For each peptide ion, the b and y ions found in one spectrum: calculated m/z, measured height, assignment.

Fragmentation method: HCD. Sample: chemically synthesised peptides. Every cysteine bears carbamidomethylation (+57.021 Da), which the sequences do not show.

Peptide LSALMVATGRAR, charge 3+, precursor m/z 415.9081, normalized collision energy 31
175.119 / 10 <y1>
201.123 / 16 <b2>
246.156 / 2 <y2>
272.160 / 15 <b3>
316.185 / 5 <y6 2+>
365.720 / 14 <y7 2+>
385.245 / 1 <b4>
431.240 / 38 <y8 2+>
459.279 / 2 <y4>
487.782 / 32 <y9 2+>
523.300 / 69 <y10 2+>
560.326 / 5 <y5>
566.816 / 100 <y11 2+>
631.363 / 13 <y6>
730.432 / 10 <y7>
844.460 / 6 <b9>
861.472 / 5 <y8>

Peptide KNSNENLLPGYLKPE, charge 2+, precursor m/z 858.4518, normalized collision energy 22
243.145 / 4 <b2>
245.113 / 100 <y2>
330.177 / 1 <b3>
373.208 / 26 <y3>
444.220 / 1 <b4>
486.292 / 6 <y4>
534.278 / 2 <b10 2+>
573.263 / 5 <b5>
615.809 / 10 <b11 2+>
649.356 / 1 <y5>
672.351 / 6 <b12 2+>
687.306 / 3 <b6>
706.377 / 3 <y6>
736.399 / 20 <b13 2+>
784.925 / 11 <b14 2+>
794.404 / 6 <y14 2+>
800.390 / 16 <b7>
803.430 / 81 <y7>
913.474 / 100 <b8>
916.514 / 12 <y8>
1010.527 / 2 <b9>
1029.598 / 2 <y9>
1067.548 / 3 <b10>
1143.641 / 4 <y10>
1230.611 / 15 <b11>
1343.695 / 37 <b12>
1471.790 / 24 <b13>
1473.758 / 3 <y13>
1587.801 / 4 <y14>

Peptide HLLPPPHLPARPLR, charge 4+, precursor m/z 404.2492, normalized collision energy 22
175.119 / 5 <y1>
231.147 / 11 <b4 2+>
251.150 / 15 <b2>
279.674 / 14 <b5 2+>
288.203 / 1 <y2>
328.200 / 3 <b6 2+>
352.886 / 3 <y9 3+>
355.227 / 34 <y6 2+>
364.234 / 26 <b3>
385.237 / 12 <y10 3+>
396.729 / 20 <b7 2+>
410.580 / 3 <b11 3+>
411.769 / 31 <y7 2+>
417.588 / 49 <y11 3+>
453.271 / 7 <b8 2+>
455.282 / 8 <y12 3+>
461.287 / 26 <b4>
480.299 / 47 <y8 2+>
528.825 / 100 <y9 2+>
558.340 / 2 <b5>
577.351 / 36 <y10 2+>
625.878 / 12 <y11 2+>
655.393 / 5 <b6>
709.447 / 6 <y6>

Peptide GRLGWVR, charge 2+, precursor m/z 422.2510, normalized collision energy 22
175.119 / 92 <y1>
214.130 / 30 <b2>
274.187 / 5 <y2>
315.690 / 7 <y5 2+>
517.288 / 48 <y4>
570.315 / 34 <b5>
630.372 / 92 <y5>
669.383 / 100 <b6>

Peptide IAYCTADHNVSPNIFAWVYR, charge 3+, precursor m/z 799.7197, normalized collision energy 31
175.119 / 16 <y1>
185.128 / 36 <b2>
338.182 / 14 <y2>
348.192 / 7 <b3>
437.251 / 15 <y3>
508.222 / 2 <b4>
523.722 / 8 <b9 2+>
573.256 / 6 <b10 2+>
583.311 / 15 <y9 2+>
609.270 / 2 <b5>
616.772 / 3 <b11 2+>
623.330 / 46 <y4>
665.298 / 3 <b12 2+>
694.367 / 60 <y5>
722.320 / 5 <b13 2+>
778.862 / 3 <b14 2+>
801.912 / 6 <y13 2+>
841.436 / 100 <y6>
894.944 / 2 <y15 2+>
932.393 / 6 <b8>
945.468 / 6 <y16 2+>
954.520 / 27 <y7>
1025.484 / 9 <y17 2+>
1046.436 / 17 <b9>
1068.562 / 17 <y8>
1107.015 / 16 <y18 2+>
1142.534 / 13 <y19 2+>
1145.504 / 16 <b10>
1165.615 / 71 <y9>
1232.536 / 23 <b11>
1252.647 / 32 <y10>
1351.716 / 7 <y11>
1443.632 / 8 <b13>
1465.759 / 7 <y12>

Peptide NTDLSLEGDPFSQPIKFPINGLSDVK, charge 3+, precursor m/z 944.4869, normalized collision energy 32
147.113 / 9 <y1>
216.098 / 100 <b2>
246.181 / 30 <y2>
331.125 / 53 <b3>
361.208 / 6 <y3>
444.209 / 13 <b4>
448.240 / 14 <y4>
471.766 / 1 <y9 2+>
531.241 / 10 <b5>
561.324 / 3 <y5>
618.346 / 8 <y6>
644.325 / 3 <b6>
714.417 / 6 <y13 2+>
732.389 / 12 <y7>
773.368 / 3 <b7>
778.446 / 1 <y14 2+>
821.962 / 11 <y15 2+>
845.473 / 4 <y8>
895.496 / 2 <y16 2+>
942.525 / 50 <y9>
944.022 / 95 <y17 2+>
1001.536 / 5 <y18 2+>
1030.047 / 31 <y19 2+>
1089.594 / 26 <y10>
1094.568 / 26 <y20 2+>
1151.110 / 17 <y21 2+>
1194.626 / 29 <y22 2+>
1217.689 / 13 <y11>
1251.168 / 7 <y23 2+>
1308.681 / 5 <y24 2+>
1330.773 / 3 <y12>
1427.826 / 41 <y13>
1555.884 / 2 <y14>
1642.916 / 6 <y15>
1887.037 / 2 <y17>

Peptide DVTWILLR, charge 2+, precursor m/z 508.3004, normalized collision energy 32
175.119 / 17 <y1>
215.103 / 41 <b2>
288.203 / 13 <y2>
316.150 / 15 <b3>
350.729 / 3 <y5 2+>
401.287 / 37 <y3>
502.230 / 2 <b4>
514.371 / 100 <y4>
700.450 / 66 <y5>
801.498 / 96 <y6>

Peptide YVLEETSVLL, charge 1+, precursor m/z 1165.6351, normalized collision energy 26
263.139 / 19 <b2>
376.223 / 22 <b3>
505.266 / 50 <b4>
634.308 / 69 <b5>
735.356 / 81 <b6>
822.388 / 83 <b7>
921.456 / 100 <b8>
1034.540 / 75 <b9>